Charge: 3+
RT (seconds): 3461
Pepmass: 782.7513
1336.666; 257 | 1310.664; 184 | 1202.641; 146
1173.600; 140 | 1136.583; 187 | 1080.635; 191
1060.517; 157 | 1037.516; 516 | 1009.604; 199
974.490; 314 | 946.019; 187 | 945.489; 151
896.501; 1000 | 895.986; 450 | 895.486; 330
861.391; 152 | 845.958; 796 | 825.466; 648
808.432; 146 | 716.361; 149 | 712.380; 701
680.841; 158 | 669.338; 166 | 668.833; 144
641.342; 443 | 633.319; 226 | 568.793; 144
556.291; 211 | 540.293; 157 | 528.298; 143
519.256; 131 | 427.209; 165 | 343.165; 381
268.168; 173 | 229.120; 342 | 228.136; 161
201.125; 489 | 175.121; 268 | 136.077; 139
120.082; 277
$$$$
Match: DLNITVPVALHLDHGSFEGALK
Confidence: highly likely, 90%
Theoretical neutral mass: 2345.2379 Da
Precursor mass error: -2.5 ppm
Explained intensity: 43%
Observed mass: 2345.232 Da
Order not shown by the fragments: D1-L2, P7-A9, G15-K22
Peak assignments:
y8	808.432
y9	945.489
y10	1060.517
y11	1173.600
y12	1310.664
y13^2	712.380
y16^2	845.958
y17^2	895.486
y18^2	946.019
b2	229.120
b3	343.165
a2	201.125
int. PVA	268.168
imm F	120.082
y17^2 iso1	895.986
Likely also present: LSFAHPPSAEVEAIALATLHDR (3+, m/z 782.42): y1 175.121, y3 427.209, y4 540.293, b5 556.291, y5 641.342, y7 825.466, y8 896.501, b10 1037.516, b11 1136.583, b13 1336.666

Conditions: The digesting enzyme was trypsin. Data were collected with HCD fragmentation on Orbitrap Fusion Lumos.